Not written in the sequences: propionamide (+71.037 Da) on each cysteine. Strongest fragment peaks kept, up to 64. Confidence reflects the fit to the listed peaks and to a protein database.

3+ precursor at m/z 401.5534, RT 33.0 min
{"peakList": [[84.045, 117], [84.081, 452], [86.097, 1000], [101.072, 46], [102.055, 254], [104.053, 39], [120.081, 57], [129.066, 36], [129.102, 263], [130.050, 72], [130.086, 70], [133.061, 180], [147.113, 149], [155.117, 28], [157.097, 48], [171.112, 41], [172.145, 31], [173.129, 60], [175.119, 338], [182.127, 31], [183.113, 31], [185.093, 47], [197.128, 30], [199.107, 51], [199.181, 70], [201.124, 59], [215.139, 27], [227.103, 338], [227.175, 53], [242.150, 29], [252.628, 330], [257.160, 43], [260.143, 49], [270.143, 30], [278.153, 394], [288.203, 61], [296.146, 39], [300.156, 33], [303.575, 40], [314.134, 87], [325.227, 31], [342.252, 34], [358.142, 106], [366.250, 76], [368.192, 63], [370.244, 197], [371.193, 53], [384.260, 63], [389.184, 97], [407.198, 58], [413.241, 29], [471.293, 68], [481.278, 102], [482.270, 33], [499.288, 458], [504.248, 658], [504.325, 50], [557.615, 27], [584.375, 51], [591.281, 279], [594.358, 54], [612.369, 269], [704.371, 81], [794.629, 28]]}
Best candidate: KAGLELSPEMK
Probability correct: 0.99
Also possible: -
Calculated monoisotopic mass: 1201.6377 Da; Precursor mass error: +0.6 ppm; Intensity explained: 84%; Bond coverage: 8 of 10; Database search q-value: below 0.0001; Source protein: Calbindin (CALB1, P04467); Position in protein: 49-59; Organism: Bos taurus; Residues the ladder does not order: K1-G3
Peaks accounted for:
y1	147.113
y2	278.153
y3	407.198
y4	504.248
y4^2	252.628
y5	591.281
y5^2	296.146
y6	704.371
b3	257.160
b4	370.244
b5	499.288
b6	612.369
y1-18	129.102
y1-17	130.086
y2-18	260.143
y3-18	389.184
b2-18	182.127
b2-17	183.113
b3-18^2	120.081
b5-18	481.278
b6-18	594.358
a2	172.145
a4	342.252
a5	471.293
a6	584.375
int AG-28	101.072
int AG	129.066
int SP-28	157.097
int GL	171.112
int LS-28	173.129
int SP	185.093
int PE-28	199.107
int LS	201.124
int PE	227.103
int AGL	242.150
int GLE	300.156
int SPE	314.134
int PEM	358.142
int AGLE	371.193
int GLEL	413.241
imm(E-18)	84.045
imm(K-17)	84.081
imm(L/I)	86.097
imm(E)	102.055
imm(M)	104.053

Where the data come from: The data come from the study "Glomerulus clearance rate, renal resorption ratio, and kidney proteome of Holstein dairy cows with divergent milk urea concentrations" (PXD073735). Sample source (organism): Bos taurus. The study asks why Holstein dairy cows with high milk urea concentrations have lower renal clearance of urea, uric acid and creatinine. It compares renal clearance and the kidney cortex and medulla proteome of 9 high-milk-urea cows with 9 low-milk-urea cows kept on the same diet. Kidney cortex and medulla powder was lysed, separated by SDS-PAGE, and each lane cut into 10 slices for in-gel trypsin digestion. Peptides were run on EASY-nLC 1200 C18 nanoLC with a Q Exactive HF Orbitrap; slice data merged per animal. Sample conditions: strain: German Holstein; material: kidney cortex and medulla; medium: total mixed ration, 15% crude protein. Cleaved with trypsin. Instrument = Q Exactive HF.